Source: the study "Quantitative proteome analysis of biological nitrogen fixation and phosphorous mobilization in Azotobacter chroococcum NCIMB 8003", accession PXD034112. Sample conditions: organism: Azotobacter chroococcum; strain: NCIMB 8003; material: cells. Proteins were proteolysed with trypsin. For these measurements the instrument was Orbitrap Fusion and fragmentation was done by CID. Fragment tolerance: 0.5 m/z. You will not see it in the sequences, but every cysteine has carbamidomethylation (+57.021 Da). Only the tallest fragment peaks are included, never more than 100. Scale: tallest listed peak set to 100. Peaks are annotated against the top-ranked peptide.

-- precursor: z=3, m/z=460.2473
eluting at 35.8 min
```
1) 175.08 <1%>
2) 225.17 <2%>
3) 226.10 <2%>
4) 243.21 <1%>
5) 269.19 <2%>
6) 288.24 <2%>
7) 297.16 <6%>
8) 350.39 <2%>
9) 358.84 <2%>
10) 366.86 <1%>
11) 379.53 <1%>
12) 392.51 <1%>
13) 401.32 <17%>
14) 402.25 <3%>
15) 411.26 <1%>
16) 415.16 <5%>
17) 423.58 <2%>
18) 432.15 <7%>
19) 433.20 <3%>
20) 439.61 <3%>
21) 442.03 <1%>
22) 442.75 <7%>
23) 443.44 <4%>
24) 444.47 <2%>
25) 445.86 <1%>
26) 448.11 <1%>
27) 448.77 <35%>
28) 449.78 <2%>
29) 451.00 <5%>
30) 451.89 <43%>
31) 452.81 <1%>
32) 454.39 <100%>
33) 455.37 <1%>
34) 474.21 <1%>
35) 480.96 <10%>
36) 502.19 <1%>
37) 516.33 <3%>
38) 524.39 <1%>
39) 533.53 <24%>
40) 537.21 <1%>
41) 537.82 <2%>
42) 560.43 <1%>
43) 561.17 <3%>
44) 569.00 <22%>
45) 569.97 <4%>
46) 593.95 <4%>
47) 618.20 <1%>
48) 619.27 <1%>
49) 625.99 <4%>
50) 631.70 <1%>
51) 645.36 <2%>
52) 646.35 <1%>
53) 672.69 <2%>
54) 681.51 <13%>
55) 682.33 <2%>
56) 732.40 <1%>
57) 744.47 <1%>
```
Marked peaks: b2-H2O = 225.17 | b2-NH3 = 226.10 | y2 = 288.24 | b3-NH3 = 297.16 | y3 = 401.32 | y3 13C = 402.25 | b7++ = 432.15 | y7++ = 451.89 | p-H2O+++ = 454.39 | b8-H2O++ = 480.96 | y4 = 516.33 | y8++ = 533.53 | y9++ = 569.00 | y10++ = 625.99 | y5 = 645.36 | y5 13C = 646.35
ID: QNAYTREDLLR - 99%
Modifications: none; Intensity explained: 66%; Backbone bonds with an ion: 8 of 10; Measured neutral mass: 1377.720 Da; Order not fixed by the main ion series: T5-R6, L10-R11